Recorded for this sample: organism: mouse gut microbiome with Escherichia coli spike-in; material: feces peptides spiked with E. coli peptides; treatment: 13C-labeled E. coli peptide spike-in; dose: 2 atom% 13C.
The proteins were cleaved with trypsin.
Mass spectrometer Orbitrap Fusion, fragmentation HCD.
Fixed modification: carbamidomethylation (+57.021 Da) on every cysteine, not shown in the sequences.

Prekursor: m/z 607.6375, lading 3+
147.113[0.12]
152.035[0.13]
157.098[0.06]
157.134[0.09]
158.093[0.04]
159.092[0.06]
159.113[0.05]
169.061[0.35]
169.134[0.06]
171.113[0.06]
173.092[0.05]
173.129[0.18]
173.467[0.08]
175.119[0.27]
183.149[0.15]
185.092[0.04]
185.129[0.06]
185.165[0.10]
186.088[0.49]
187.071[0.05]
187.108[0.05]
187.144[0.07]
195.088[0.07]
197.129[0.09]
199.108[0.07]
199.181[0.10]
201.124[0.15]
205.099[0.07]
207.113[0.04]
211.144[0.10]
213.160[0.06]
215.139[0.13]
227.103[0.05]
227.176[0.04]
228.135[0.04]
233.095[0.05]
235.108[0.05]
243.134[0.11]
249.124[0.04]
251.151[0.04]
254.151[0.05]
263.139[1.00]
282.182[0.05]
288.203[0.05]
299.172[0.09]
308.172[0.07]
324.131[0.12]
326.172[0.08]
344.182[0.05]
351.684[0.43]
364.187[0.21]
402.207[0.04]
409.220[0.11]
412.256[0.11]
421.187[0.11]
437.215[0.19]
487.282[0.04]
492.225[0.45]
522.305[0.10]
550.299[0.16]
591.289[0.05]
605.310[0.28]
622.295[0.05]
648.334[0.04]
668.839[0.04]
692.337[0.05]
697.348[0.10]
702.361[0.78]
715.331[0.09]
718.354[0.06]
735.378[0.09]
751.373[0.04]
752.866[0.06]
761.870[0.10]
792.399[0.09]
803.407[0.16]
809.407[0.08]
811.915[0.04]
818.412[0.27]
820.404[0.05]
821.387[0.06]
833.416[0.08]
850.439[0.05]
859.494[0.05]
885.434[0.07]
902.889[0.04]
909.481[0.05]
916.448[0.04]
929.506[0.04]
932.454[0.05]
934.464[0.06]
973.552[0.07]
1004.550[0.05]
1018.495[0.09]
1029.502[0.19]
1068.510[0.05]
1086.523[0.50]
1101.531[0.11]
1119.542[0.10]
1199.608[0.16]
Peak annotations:
y6 702.361
y10 1086.523
b2 186.088
y4 492.225
y6 2+ 351.684
b2-NH3 169.061
y5 605.310
y1 175.119
y15 2+ 818.412
y9 1029.502
int LEGH 437.215
y7 803.407
y11 1199.608
int PL-CO 183.149
int LE-CO 215.139
int EGH 324.131
b11-H2O 1101.531
y3 421.187
int LE 243.134
y14 2+ 761.870
b11 1119.542
y13 2+ 697.348
int PL 211.144
b8 792.399
int LA-CO 157.134
b3 299.172
b10 1018.495
b7 735.378
y15-H2O 2+ 809.407
int GHL 308.172
int GH 195.088
int TP 199.108
b7-NH3 718.354
y14-H2O 2+ 752.866
int LA 185.129
int LG 171.113
y10-H2O 1068.510
b6 622.295
int PLA 282.182
int PE 227.103
y8 932.454
int EG 187.071
y12 2+ 668.839
int HL 251.151
a2 158.093
y7 2+ 402.207
Best candidate: GQLEGHLGPETPLAMDR (99%)
Molecular formula: C77H125N23O26S | Mass error: +1.1 ppm | Intensity explained: 60% | Bond coverage: 14 of 16 | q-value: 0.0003 | Neutral mass: 1819.891 Da